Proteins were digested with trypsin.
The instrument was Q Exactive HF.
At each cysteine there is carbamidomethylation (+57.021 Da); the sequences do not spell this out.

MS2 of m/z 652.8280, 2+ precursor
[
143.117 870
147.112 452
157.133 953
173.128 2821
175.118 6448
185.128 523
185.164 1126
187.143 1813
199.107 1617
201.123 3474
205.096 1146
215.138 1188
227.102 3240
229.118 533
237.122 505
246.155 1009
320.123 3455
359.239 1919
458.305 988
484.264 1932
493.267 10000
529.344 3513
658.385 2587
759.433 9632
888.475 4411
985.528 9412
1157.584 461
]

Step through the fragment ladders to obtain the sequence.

The precursor's neutral mass is 1303.641 Da, given m/z 652.8280 and charge 2+.

y ions in order from the C-terminus, measured from water plus a proton (19.018):
y1 175.118: +156.100 = R
y2 246.155: +71.037 = A
y3 359.239: +113.084 = L/I
y4 458.305: +99.066 = V
y5 529.344: +71.039 = A
y6 658.385: +129.041 = possibly E
y7 759.433: +101.048 = T
y8 888.475: +129.042 = E
y9 985.528: +97.053 = P
y11 1157.584: +172.056 = a gap consistent with D + G
From: last y ion; to: whole peptide (MH+); difference: 147.06 = F

Reading the b ions from the N-terminus, with a proton (1.007) as the start:
b2 205.096: +204.089 = a gap consistent with F + G
b3 320.123: +115.027 = D

Between the cleavages of b 205.096 and y 1157.584, by the precursor mass: 57.02 = G

Partial sequence: FGDPET[gap 129.041]AVLAR. I and L are not distinguished.

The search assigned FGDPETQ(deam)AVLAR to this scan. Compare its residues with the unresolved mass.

Q(deam) weighs 129.043, for the gap of 129.041.
The whole peptide comes to 1303.641 Da, against 1303.641 measured.

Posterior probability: 99%
Fragment assignments: int(LA-CO) (157.133) | y1 (175.118) | int(LA) (185.128) | int(PE-CO) (199.107) | b2 (205.096) | int(PE) (227.102) | y2 (246.155) | b3 (320.123) | y3 (359.239) | y4 (458.305) | y9-H2O++ (484.264) | y9++ (493.267) | y5 (529.344) | y6 (658.385) | y7 (759.433) | y8 (888.475) | y9 (985.528) | y11 (1157.584)